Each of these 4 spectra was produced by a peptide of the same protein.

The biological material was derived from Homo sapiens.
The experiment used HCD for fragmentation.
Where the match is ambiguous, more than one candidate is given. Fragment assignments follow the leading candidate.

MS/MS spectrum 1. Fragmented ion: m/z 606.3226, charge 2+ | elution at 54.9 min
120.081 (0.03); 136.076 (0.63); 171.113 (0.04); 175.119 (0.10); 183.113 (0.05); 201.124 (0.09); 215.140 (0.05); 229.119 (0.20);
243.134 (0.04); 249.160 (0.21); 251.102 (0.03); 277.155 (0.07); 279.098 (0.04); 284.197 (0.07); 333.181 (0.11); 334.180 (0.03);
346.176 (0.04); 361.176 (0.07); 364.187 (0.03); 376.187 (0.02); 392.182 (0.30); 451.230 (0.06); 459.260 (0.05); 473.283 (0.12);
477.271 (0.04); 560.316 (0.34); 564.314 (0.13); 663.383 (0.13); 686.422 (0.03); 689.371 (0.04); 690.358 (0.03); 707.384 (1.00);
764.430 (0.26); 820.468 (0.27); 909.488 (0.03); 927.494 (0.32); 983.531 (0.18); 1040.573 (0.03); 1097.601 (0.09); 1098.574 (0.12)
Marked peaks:
y1	175.119
y4	473.283
y5	560.316
y6	707.384
y7	820.468
y8	983.531
b2	229.119
b3	392.182
y6-H2O	689.371
y6-NH3	690.358
a2	201.124
a3	364.187
int. YI-CO	249.160
int. DY-CO	251.102
int. YI	277.155
int. DY	279.098
immonium F	120.081
immonium Y	136.076
Sequences that fit:
  LDYIFSGQIR | 99%

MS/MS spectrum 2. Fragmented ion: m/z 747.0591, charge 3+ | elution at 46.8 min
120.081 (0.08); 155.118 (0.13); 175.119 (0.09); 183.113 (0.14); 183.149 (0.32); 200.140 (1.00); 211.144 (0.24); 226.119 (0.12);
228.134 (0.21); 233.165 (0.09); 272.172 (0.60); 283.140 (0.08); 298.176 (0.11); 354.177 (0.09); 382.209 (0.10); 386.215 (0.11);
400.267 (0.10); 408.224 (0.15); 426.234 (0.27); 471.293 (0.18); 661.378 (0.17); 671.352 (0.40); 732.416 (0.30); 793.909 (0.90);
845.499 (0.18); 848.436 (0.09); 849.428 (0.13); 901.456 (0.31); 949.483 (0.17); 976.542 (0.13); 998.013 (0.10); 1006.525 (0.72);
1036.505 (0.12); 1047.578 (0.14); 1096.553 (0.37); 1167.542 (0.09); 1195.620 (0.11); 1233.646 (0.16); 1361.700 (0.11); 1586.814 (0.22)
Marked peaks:
y1	175.119
y2	272.172
y3	400.267
y5	661.378
y6	732.416
y7	845.499
y8	976.542
y9	1047.578
y11	1233.646
y12	1361.700
y14	1586.814
y14²⁺	793.909
y16²⁺	901.456
y18³⁺	671.352
b2	228.134
b9	1006.525
y15-NH3²⁺	849.428
y17-NH3²⁺	949.483
y18-NH3²⁺	998.013
a2	200.140
int. IP-CO	183.149
int. IP	211.144
int. QP	226.119
int. PLS	298.176
int. QPQ	354.177
int. PLSQ	426.234
immonium F	120.081
Sequences that fit:
  NIPLSQPQQGEAMLANFKPR | 99%

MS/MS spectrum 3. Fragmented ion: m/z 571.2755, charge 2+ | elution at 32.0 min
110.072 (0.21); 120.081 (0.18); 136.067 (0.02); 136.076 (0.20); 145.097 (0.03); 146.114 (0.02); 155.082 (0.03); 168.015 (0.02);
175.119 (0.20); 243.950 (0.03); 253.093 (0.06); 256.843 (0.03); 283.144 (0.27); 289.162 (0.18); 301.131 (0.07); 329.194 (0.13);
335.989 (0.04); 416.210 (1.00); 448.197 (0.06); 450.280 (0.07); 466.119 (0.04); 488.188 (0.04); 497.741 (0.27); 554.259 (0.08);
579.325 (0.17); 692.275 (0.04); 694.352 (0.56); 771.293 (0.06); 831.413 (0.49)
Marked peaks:
y1	175.119
y3	450.280
y4	579.325
y5	694.352
y6	831.413
y6²⁺	416.210
y7²⁺	497.741
b3	448.197
b5	692.275
a2	283.144
int. HD	253.093
int. YH	301.131
immonium H	110.072
immonium F	120.081
immonium Y	136.076
Sequences that fit:
  FYHDEFKR | 99%

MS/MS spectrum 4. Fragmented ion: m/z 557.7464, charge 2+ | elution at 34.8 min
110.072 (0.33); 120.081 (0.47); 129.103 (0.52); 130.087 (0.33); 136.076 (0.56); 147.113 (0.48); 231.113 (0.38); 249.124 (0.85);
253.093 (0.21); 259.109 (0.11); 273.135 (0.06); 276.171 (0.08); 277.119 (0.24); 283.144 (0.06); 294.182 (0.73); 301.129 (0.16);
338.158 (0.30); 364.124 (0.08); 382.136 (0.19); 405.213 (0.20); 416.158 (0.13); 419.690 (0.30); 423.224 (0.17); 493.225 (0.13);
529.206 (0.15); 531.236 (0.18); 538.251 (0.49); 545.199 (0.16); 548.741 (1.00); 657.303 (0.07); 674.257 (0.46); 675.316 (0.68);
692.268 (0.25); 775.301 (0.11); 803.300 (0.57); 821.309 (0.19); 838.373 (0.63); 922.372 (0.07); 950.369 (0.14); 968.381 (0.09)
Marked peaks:
y1	147.113
y2	294.182
y3	423.224
y4	538.251
y5	675.316
y5²⁺	338.158
y6	838.373
y6²⁺	419.690
y7²⁺	493.225
b2	277.119
b5	692.268
b6	821.309
b7	968.381
y1-H2O	129.103
y1-NH3	130.087
y2-H2O	276.171
y3-H2O	405.213
y5-H2O	657.303
b2-H2O	259.109
b5-H2O	674.257
b6-H2O	803.300
b7-H2O	950.369
a2	249.124
prec-H2O²⁺	548.741
int. HD	253.093
int. YH-CO	273.135
int. YH	301.129
int. HDE-H2O	364.124
int. HDE	382.136
int. YHD	416.158
int. HDEF	529.206
int. YHDE	545.199
immonium H	110.072
immonium F	120.081
immonium Y	136.076
Sequences that fit:
  EFYHDEFK | 99%

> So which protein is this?
Gigaxonin (GAN, Q9H2C0).

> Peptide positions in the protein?
LDYIFSGQIR (87-96), NIPLSQPQQGEAMLANFKPR (250-269), EFYHDEFK (493-500), FYHDEFKR (494-501).

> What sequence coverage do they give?
Residue count: 39 covered of 597 total (7%).